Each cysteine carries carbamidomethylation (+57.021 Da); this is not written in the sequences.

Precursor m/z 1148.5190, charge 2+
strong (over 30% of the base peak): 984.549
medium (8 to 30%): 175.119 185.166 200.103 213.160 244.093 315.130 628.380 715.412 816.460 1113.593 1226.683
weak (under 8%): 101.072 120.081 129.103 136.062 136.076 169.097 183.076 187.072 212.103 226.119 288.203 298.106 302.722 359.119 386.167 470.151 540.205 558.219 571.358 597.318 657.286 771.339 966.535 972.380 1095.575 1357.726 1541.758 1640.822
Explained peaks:
* 175.119 = y1 +R
* 288.203 = y2 +L
* 571.358 = y5 +PSV
* 628.380 = y6 +G
* 715.412 = y7 +S
* 816.460 = y8 +T
* 984.549 = y10 +PA
* 1113.593 = y11 +E
* 1226.683 = y12 +L
* 1357.726 = y13 +M
* 200.103 = b2 +AQ
* 315.130 = b3 +D
* 386.167 = b4 +A
* 558.219 = b6 +GD
* 657.286 = b7 +V
* 966.535 = y10-H2O
* 1095.575 = y11-H2O
* 1541.758 = y15-H3PO4
* 1640.822 = y16-H3PO4
* 183.076 = b2-NH3
* 298.106 = b3-NH3
* 540.205 = b6-H2O
* 972.380 = b10-H3PO4
* 169.097 = int PA
* 185.166 = int VL-CO
* 187.072 = int DA
* 213.160 = int VL
* 244.093 = int QD
* 359.119 = int DAGD
* 101.072 = immonium Q
Candidates:
1. AQDAGDVS[Phospho]DMLEPATSGPSVLR (good, 90%)
Calculated mass: 2295.0090 Da | Precursor error: +6.3 ppm | Matched intensity: 88% | Bond coverage: 15 of 21 | Protein match: Uncharacterized protein (NCU03083, Q7SDS7) | Position in protein: 201-222 | Order not shown by the fragments: A1-Q2, G5-D6, S8-D9, P13-A14, P18-V20

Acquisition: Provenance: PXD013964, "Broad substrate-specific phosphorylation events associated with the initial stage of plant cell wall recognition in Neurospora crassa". Species: Neurospora crassa. Sample details: strain: FGSC 2489; genotype: wild type; medium: Vogel's salts, pre-grown on 2% sucrose; treatment: glucomannodextrins; dose: 2 mM; time: 2 minute; extract: IMAC phosphopeptide enrichment. The proteins were cleaved with trypsin. Instrument of acquisition: Q Exactive.